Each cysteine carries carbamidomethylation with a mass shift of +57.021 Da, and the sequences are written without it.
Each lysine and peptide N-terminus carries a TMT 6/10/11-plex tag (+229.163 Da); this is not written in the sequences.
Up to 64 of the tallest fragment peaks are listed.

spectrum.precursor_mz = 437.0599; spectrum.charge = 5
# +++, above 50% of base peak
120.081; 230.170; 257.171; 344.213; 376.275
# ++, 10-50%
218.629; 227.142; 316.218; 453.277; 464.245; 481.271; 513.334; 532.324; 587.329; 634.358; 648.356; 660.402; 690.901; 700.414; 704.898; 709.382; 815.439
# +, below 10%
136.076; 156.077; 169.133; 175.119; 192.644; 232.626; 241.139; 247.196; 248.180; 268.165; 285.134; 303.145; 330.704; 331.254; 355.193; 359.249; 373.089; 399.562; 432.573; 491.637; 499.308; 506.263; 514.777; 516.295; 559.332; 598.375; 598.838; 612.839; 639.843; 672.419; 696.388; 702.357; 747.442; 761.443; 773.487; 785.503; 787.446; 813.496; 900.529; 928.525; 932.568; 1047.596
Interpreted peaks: 376.28 [y(1)], 513.33 [y(2)], 257.17 [y(2)^2], 660.40 [y(3)], 330.70 [y(3)^2], 773.49 [y(4)], 491.64 [y(10)^3], 344.21 [b(1)], 481.27 [b(2)], 241.14 [b(2)^2], 709.38 [b(4)], 355.19 [b(4)^2], 514.78 [b(6)^2], 612.84 [b(8)^2], 648.36 [b(9)^2], 432.57 [b(9)^3], 704.90 [b(10)^2], 761.44 [b(11)^2], 359.25 [y(1)-NH3], 464.25 [b(2)-NH3], 232.63 [b(2)-NH3^2], 506.26 [b(6)-NH3^2], 639.84 [b(9)-NH3^2], 696.39 [b(10)-NH3^2], 316.22 [a(1)], 453.28 [a(2)], 268.17 [int(PVA)], 285.13 [int(FH)], 516.30 [int(YRPV)], 120.08 [imm F], 136.08 [imm Y], 230.17 [cleaved tag]
Potential peptides: {"NHLDYRPVALLFHK": "99%"}
Mods: only the fixed ones | Elemental formula: C97[13C]8H163N25[15N]2O23 | Theoretical neutral mass: 2180.2624 Da | Error: +0.3 ppm | Backbone bonds with an ion: 10 of 13 | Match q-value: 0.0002 | Protein: Phosphatidylinositol 3,4,5-trisphosphate 3-phosphatase and dual-specificity protein phosphatase PTEN (PTEN, P60484) | Species: Homo sapiens | Precursor neutral mass: 2180.263 Da

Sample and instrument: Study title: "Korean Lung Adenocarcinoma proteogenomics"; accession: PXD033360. Sample organism: Homo sapiens. Sample conditions: material: lung tissue; clinical group: never-smoker lung adenocarcinoma without EGFR or ALK alteration; extract: tryptic peptides, high-pH reversed-phase fraction, global proteome; fraction: 24. Digested with trypsin. These are HCD spectra acquired on Q Exactive.